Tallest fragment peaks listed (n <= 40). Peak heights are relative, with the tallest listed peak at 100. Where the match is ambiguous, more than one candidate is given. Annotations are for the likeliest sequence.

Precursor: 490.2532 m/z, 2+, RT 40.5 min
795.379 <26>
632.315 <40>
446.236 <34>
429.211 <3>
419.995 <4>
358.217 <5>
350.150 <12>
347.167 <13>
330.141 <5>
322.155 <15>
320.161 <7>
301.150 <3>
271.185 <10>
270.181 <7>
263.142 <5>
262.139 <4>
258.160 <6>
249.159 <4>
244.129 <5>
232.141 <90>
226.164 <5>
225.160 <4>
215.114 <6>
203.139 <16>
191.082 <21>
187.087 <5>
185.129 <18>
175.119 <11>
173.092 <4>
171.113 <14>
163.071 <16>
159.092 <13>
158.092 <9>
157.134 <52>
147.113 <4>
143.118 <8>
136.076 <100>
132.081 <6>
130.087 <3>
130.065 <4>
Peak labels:
175.119: y1
232.141: y2
347.167: y3
446.236: y4
632.315: y5
795.379: y6
185.129: b2
158.092: y1-NH3
215.114: y2-NH3
330.141: y3-NH3
429.211: y4-NH3
157.134: a2
322.155: internal-YW-CO
350.150: internal-YW
136.076: imm(Y)
159.092: imm(W)
Possible identities:
- ALYWVDGR (very strong, 99%)
Modifications: none; Elemental formula: C46H66N12O12; Theoretical neutral mass: 978.4923 Da; Bonds covered: 6 of 7; Species: Equus caballus; Observed mass: 978.492 Da

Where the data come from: The biological source of the sample is Equus caballus. Sample details: material: synovial fluid; health: healthy; collection: post mortem, abattoir; extract: ProteoMiner low-abundance protein enrichment, on-bead tryptic digest. The protease here was trypsin. The instrument in this experiment was Q Exactive.